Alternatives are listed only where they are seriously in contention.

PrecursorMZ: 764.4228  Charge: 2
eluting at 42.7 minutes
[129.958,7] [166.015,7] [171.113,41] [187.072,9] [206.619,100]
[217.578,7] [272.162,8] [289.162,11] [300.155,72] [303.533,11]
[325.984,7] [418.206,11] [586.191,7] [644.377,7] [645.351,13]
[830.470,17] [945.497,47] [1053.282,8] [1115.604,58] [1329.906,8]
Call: LGEIGIDSVLIEGGR
Reliability: confident
Lower-ranked matches: none
Mods: none
Molecular formula: C66H114N18O23
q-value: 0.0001
Source protein: Riboflavin-specific deaminase (PF0062, Q8U4L9)
Residues: 275-289
Species: Pyrococcus furiosus
Neutral mass: 1526.831 Da
Stretches of unproven order: L1-G2, G5-I6, S8-V9, G13-R15
Labelled peaks: 171.113 is b2, 187.072 is GE internal, 272.162 is a3, 289.162 is y3, 300.155 is b3, 418.206 is y4, 644.377 is y6, 830.470 is y8, 945.497 is y9, 1115.604 is y11

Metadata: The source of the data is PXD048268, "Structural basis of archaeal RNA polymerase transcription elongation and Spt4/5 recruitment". Derived from Pyrococcus furiosus. Proteins were cut into peptides with trypsin. Data were collected on Q Exactive HF.